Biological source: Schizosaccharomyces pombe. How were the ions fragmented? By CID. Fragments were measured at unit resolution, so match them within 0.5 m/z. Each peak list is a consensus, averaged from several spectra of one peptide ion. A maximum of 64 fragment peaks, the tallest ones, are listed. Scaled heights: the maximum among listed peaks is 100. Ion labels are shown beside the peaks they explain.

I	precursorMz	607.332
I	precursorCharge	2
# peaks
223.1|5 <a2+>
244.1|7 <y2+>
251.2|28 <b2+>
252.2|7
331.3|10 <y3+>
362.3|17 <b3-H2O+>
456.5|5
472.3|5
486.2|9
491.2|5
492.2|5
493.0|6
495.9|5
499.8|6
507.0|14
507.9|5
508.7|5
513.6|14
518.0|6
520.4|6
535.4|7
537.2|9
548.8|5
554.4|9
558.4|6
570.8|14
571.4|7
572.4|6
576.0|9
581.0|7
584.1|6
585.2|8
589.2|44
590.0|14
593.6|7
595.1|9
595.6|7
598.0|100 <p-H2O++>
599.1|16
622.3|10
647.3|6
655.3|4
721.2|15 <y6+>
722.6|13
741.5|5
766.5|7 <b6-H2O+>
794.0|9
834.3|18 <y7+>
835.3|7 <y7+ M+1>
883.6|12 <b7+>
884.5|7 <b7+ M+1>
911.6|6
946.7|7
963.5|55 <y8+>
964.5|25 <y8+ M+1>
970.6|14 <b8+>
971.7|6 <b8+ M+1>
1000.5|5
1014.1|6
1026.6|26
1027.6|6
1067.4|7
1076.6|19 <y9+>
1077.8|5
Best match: HLELQYVSPK - 99%
Modified residues: none
Explained intensity: 46%
Protein's organism: Schizosaccharomyces pombe